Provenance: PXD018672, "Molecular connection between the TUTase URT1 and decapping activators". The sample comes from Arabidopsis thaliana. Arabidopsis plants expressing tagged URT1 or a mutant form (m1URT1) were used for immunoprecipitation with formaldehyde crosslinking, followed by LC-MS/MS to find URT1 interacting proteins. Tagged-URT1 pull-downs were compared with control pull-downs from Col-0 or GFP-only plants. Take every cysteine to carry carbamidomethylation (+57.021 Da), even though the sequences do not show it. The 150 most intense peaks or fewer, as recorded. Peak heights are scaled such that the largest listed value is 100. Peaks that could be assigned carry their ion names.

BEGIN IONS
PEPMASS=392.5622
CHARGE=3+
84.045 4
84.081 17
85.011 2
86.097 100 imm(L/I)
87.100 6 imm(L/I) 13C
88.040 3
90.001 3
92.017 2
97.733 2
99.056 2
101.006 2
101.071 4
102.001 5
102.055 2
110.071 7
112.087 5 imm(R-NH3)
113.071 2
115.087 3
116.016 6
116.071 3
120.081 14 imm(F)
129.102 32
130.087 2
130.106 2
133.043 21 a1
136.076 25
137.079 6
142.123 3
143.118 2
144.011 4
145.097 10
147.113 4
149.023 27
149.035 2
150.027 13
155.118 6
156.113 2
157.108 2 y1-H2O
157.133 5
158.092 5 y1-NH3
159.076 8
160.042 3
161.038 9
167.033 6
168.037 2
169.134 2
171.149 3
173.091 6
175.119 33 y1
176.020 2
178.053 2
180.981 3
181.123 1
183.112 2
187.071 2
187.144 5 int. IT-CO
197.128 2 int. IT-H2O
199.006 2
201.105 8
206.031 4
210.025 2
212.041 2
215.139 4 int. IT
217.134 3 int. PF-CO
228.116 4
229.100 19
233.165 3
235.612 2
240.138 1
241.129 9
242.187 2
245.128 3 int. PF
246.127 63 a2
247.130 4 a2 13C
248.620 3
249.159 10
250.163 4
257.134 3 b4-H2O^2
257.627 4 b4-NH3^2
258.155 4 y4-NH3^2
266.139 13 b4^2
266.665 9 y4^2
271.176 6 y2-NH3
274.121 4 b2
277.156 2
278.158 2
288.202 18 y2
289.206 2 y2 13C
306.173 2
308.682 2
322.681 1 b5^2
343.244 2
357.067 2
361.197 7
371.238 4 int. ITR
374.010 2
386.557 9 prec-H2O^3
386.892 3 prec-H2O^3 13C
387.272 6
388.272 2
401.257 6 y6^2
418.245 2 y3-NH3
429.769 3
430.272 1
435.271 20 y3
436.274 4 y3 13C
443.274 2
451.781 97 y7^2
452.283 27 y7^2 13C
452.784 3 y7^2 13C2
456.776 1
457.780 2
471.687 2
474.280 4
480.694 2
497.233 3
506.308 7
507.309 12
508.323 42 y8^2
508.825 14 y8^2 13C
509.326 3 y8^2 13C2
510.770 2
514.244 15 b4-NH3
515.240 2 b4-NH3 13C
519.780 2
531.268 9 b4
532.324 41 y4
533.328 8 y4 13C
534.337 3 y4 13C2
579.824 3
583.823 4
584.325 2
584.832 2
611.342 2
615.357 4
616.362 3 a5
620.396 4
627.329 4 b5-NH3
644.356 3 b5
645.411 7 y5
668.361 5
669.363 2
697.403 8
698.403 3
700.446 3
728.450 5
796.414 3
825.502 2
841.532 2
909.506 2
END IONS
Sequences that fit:
1) CITRLPFLR (very high, 99%)
Modifications: only the fixed ones; Monoisotopic mass: 1174.6645 Da; Precursor error: +0.2 ppm; Backbone bonds with an ion: 8 of 8; Precursor neutral mass: 1174.665 Da